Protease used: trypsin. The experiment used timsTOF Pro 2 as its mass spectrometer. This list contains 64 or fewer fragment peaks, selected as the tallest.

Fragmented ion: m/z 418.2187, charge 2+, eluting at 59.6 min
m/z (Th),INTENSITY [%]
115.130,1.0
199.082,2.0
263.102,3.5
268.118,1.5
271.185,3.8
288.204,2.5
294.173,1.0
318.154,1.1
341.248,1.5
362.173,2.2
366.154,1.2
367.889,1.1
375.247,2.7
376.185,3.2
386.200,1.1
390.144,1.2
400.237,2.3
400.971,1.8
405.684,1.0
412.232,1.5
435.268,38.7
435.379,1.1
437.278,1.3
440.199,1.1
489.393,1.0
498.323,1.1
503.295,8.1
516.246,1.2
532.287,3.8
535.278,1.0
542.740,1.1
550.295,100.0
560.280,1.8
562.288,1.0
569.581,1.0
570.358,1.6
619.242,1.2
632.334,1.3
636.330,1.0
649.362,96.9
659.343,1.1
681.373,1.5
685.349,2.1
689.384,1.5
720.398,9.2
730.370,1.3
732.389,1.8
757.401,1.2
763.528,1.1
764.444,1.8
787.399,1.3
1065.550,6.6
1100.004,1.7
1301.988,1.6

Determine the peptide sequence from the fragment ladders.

The 2+ precursor at m/z 418.2187 corresponds to a neutral mass of 834.423 Da.

y series, C-terminal end first, starting from the mass of water plus a proton (19.018):
y2 288.204: +269.186 = possibly L/I + R
y3 435.268: +147.064 = F
y4 550.295: +115.027 = D
y5 649.362: +99.067 = V
y6 720.398: +71.036 = A
What remains between the final y ion and the whole peptide (MH+)? 115.03 = D

Partial sequence: DAVDF[269.186].

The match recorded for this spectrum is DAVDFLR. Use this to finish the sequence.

269.186: LR, 269.185 by calculation
Total: 834.424 Da calculated, 834.423 Da from the precursor.

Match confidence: 0.99
Assignments:
internal DF: 263.102
y2: 288.204
internal DFL: 376.185
y3: 435.268
y4-H2O: 532.287
y4: 550.295
y5-NH3: 632.334
y5: 649.362
y6: 720.398